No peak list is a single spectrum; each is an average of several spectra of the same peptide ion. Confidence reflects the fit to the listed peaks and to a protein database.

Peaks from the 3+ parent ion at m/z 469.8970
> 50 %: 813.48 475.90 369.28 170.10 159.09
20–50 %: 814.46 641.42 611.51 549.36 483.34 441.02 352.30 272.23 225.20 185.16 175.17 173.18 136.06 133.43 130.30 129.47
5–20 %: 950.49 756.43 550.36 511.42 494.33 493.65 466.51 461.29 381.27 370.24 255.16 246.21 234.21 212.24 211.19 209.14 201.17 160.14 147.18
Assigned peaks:
175.17	y1 +R
272.23	y2 +P
369.28	y3 +P
483.34	y4 +N
641.42	y6 +GT
756.43	y7 +D
813.48	y8 +G
950.49	y9 +H
475.90	y9^2+
611.51	y12^2+ +SIA
255.16	y2-17
352.30	y3-17
246.21	a2
511.42	y10^2+ or b10-18^2+
159.09	immonium W
370.24	y3 iso1
814.46	y8 iso1
Call: WSIAHGDGTNPPR (99%)
Modified residues: none
Chemical formula: C61H90N20O19
Monoisotopic mass: 1406.6691 Da
Stretches of unproven order: S2-A4, G8-T9

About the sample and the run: The sample was prepared from Zea mays. MS2 fragmentation method: HCD. The fragment scans are low resolution (about ±0.5 m/z).